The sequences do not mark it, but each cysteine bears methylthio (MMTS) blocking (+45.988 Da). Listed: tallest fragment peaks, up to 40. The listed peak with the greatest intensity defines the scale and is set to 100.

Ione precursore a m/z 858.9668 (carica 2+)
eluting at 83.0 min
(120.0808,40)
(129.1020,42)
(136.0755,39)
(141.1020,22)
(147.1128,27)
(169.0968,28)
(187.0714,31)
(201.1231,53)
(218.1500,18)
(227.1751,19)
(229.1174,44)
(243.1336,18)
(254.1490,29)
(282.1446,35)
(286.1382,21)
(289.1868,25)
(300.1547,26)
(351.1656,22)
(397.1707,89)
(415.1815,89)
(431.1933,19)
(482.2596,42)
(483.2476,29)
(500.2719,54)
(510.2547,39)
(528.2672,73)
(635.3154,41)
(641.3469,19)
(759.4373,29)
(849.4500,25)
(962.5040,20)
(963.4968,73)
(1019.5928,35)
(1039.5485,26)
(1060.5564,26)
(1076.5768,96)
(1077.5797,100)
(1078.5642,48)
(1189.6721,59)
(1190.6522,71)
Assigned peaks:
1077.58  y10 13C
1076.58  y10
397.17  b4-H2O
415.18  b4
963.50  y9
528.27  b5
1189.67  y11
500.27  a5
201.12  y2-NH3
229.12  int. LD
129.10  y1-H2O
635.32  y6
510.25  b5-H2O
282.14  b3-H2O
187.07  b2
147.11  y1
300.15  b3
289.19  y3
849.45  y8
286.14  int. GLD
641.35  b6
227.18  int. II
218.15  y2
Peptide candidates:
#1 EGLDIIINTINTMAAK (confident)
Modified residues: none; Chemical formula: C74H129N19O25S; Calculated mass: 1715.9128 Da; Explained intensity: 67%; Backbone bonds with an ion: 11 of 15; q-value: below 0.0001; Protein: Ornithine aminotransferase (LOC103519906, A0A3Q0JEY1); Location: 200-215; Organism: Diaphorina citri; Neutral mass: 1715.919 Da

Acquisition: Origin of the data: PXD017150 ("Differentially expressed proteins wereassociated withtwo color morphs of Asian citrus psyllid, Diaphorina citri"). Sample from Diaphorina citri. Digestion protease: trypsin. What were the spectra measured on? Q Exactive.